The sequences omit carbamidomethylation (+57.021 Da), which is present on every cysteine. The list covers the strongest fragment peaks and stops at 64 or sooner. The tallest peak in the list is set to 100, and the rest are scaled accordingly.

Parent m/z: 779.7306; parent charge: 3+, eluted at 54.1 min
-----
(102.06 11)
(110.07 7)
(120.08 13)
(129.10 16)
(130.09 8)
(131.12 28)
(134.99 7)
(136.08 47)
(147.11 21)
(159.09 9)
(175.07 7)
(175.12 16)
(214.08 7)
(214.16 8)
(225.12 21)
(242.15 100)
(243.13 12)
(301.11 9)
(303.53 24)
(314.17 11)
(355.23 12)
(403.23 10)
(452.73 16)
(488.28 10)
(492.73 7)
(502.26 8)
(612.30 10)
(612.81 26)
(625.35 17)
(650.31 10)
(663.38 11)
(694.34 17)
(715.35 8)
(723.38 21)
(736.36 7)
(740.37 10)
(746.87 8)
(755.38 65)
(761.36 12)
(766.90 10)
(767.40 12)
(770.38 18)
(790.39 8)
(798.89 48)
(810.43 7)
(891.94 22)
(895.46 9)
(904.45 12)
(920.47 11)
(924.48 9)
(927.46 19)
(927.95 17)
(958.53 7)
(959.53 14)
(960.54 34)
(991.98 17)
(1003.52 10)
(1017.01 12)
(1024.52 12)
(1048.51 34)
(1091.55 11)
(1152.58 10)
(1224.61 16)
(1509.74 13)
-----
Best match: IQLEAWSPLM(+15.99)QGNLDHEALR (0.99)
Mods: oxidation on M10; Theoretical neutral mass: 2336.1583 Da; Explained intensity: 53%; Cleavages seen: 13 of 19; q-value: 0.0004; Precursor neutral mass: 2336.170 Da; Order not shown by the fragments: I1-Q2, P8-L9, G12-L14, E17-L19
What each peak is:
102.06  imm E
110.07  imm H
159.09  imm W
175.12  y1+
214.16  a2+
225.12  b2-NH3+
242.15  b2+
243.13  int(LE)
314.17  int(LEA)
355.23  b3+
488.28  y4+
625.35  y5+
650.31  y11++
723.38  b6-H2O+
740.37  y6+
746.87  y13-NH3++
755.38  y13++
766.90  y14-CH4SO++
767.40  y14-CH4SO++ M+1
790.39  y14-NH3++
798.89  y14++
891.94  y15++
895.46  y16-CH4SO++
927.46  y16++
991.98  y17++
1024.52  y9+
1048.51  y18++
1152.58  y10+
1509.74  y13+

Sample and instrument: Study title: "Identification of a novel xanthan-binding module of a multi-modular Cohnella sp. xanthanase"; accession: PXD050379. The sample comes from Cohnella sp. Sample conditions: strain: 56 VKM B-36720; genome: JAZDQE000000000; material: culture supernatant (secretome); extract: in-gel tryptic digest. Proteins were cut into peptides with trypsin. Measured on Q Exactive HF (HCD).